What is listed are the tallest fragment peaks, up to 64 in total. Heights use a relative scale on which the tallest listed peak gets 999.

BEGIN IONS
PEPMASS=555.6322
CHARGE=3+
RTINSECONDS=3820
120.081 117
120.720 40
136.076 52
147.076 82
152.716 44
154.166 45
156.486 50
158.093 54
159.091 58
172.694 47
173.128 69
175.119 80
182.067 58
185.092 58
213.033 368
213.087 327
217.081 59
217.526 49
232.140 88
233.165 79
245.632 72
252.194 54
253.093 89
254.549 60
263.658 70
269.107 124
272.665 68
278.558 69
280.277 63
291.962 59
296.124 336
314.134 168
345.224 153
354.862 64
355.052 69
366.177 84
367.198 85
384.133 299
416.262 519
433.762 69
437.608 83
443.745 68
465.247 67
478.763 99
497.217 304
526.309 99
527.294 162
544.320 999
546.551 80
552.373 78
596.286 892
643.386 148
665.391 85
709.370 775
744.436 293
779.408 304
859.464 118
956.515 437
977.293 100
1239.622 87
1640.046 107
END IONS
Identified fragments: 158.093 = y1-NH3 | 175.119 = y1 | 185.092 = int(PD-CO) | 213.087 = int(PD) | 217.081 = int(DT) | 232.140 = y2 | 253.093 = int(HD) | 269.107 = b2 | 272.665 = y5^2 | 296.124 = int(PDT-H2O) | 314.134 = int(PDT) | 345.224 = y3 | 366.177 = int(HDL) | 384.133 = b3 | 416.262 = y4 | 465.247 = int(HDLV) | 478.763 = y9^2 | 497.217 = b4 | 527.294 = y5-NH3 | 544.320 = y5 | 596.286 = b5 | 643.386 = y6 | 709.370 = b6 | 744.436 = y7 | 859.464 = y8 | 956.515 = y9
Peptide call: MHDLVIPDTVQAIGR (confidence 99%)
Monoisotopic mass: 1663.8716 Da; Intensity explained: 70%; Bonds covered: 13 of 14; Protein: 3-phosphoglycerate dehydrogenase (THSYN_20680, A0A2K8UC20); Measured neutral mass: 1663.875 Da; Stretches of unproven order: M1-H2

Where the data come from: Species sampled: Candidatus Thiodictyon syntrophicum str. Cad16. Cleaved with trypsin. Run on Q Exactive, fragmented with HCD.